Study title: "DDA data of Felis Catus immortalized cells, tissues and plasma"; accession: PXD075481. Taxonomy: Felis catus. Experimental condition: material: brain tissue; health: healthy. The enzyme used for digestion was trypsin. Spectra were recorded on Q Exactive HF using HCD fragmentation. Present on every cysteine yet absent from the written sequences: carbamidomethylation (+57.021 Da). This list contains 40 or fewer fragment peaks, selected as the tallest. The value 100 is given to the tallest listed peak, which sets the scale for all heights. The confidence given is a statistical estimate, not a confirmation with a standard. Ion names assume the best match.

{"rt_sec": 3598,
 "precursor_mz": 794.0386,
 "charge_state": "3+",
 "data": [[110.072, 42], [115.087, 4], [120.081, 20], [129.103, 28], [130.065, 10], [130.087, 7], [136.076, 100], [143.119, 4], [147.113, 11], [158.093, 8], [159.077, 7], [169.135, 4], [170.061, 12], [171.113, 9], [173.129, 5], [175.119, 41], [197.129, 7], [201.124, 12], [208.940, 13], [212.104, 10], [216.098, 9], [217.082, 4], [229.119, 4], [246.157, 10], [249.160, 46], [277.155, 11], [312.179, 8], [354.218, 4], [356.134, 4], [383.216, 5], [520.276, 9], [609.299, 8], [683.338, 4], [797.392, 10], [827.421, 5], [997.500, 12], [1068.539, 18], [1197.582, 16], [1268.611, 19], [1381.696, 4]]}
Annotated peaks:
  175.119 y(1)
  312.179 y(2)
  383.216 y(3)
  520.276 y(4)
  683.338 y(5)
  797.392 y(6)
  997.500 y(8)
  1068.539 y(9)
  1197.582 y(10)
  1268.611 y(11)
  1381.696 y(12)
  277.155 b(2)
  158.093 y(1)-NH3
  249.160 a(2)
  159.077 int(AS)
  173.129 int(SL-CO)
  201.124 int(SL)
  216.098 int(TN)
  217.082 int(DT)
  110.072 imm H
  136.076 imm Y
Putative IDs:
1) LYSSMSDTNLAEASLNYHAHR: 0.99
Modifications: none
Mass error: +1.1 ppm
Cleavages seen: 12 of 20
Organism: Felis catus
Observed mass: 2379.094 Da
Stretches of unproven order: L1-Y2, S3-N9, S14-L15